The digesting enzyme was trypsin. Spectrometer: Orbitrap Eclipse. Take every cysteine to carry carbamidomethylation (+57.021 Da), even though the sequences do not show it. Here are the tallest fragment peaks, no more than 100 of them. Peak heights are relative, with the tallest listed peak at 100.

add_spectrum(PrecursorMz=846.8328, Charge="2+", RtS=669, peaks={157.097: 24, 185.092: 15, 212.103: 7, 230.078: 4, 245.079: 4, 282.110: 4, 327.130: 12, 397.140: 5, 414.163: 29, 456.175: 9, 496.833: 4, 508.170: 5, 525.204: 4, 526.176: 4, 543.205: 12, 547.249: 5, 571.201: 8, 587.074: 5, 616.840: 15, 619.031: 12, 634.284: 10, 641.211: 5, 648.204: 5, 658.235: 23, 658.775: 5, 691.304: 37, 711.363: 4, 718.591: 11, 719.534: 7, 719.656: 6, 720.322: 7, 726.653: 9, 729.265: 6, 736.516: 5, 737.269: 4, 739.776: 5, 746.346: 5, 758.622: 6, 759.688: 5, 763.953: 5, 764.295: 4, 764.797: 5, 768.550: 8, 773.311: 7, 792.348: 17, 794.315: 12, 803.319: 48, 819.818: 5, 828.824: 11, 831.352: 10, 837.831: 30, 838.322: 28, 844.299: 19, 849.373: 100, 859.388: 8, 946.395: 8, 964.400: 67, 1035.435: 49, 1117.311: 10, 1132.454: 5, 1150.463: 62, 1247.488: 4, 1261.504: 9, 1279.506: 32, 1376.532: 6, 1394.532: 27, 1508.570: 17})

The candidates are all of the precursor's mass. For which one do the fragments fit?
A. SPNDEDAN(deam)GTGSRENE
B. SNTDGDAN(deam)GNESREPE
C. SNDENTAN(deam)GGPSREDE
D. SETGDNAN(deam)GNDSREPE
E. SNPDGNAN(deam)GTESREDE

Choice A (SPNDEDAN(deam)GTGSRENE).

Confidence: very high, 99%
Annotation: a2 157.097, b2 185.092, internal-PN 212.103, internal-ND 230.078, y2-NH3 245.079, b3-NH3 282.110, internal-PND 327.130, b4-NH3 397.140, b4 414.163, internal-PNDE 456.175, b5-NH3 526.176, b5 543.205, y4 547.249, internal-PNDED 571.201, y5 634.284, b6-NH3 641.211, b6 658.235, y6 691.304, b7 729.265, b15-H2O 2+ 764.295, b15-NH3 2+ 764.797, b15 2+ 773.311, y7 792.348, y15-H2O 2+ 794.315, y15 2+ 803.319, y8-H2O 831.352, precursor-H2O 2+ 837.831, precursor-NH3 2+ 838.322, b8 844.299, y8 849.373, y9-H2O 946.395, y9 964.400, y10 1035.435, y11-H2O 1132.454, y11 1150.463, y12-H2O 1261.504, y12 1279.506, y13-H2O 1376.532, y13 1394.532, y14 1508.570